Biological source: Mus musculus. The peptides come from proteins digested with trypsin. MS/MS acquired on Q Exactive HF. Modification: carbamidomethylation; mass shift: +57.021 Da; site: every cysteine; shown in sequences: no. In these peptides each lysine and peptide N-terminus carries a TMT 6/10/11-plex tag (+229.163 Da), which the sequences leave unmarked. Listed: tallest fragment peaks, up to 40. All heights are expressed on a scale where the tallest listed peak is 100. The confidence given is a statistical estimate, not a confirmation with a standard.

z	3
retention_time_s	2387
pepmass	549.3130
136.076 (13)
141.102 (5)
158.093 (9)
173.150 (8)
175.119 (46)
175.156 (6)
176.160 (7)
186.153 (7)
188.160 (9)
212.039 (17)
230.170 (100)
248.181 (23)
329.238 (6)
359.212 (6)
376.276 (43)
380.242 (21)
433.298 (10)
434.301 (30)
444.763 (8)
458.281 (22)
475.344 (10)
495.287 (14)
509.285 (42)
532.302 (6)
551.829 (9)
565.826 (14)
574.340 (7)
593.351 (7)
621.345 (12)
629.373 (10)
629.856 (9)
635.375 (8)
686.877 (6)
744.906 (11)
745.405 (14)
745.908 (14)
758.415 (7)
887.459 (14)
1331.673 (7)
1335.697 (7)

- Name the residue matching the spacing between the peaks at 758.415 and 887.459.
  Subtraction gives 129.044, which matches the residue mass of glutamate (E) (129.043).

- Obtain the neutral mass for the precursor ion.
  It is 1644.917 Da, since (m/z − 1.00728) × 3 gives that value.

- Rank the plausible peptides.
  GKDEELQNVR - secure

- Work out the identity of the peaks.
  175.119  y_1+
629.373  y_5+
758.415  y_6+
887.459  y_7+
380.242  b_3++
444.763  b_4++
509.285  b_5++
565.826  b_6++
629.856  b_7++
686.877  b_8++
158.093  y_1-NH3+
621.345  b_7-NH3++
230.170  cleaved tag

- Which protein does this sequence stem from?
  GRIP1-associated protein 1 (Gripap1, Q8VD04), residues 525 to 534.

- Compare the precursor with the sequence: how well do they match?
  The error is -1.8 ppm, given a calculated m/z of 549.3140.

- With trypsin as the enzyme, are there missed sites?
  Missed after K2; count 1.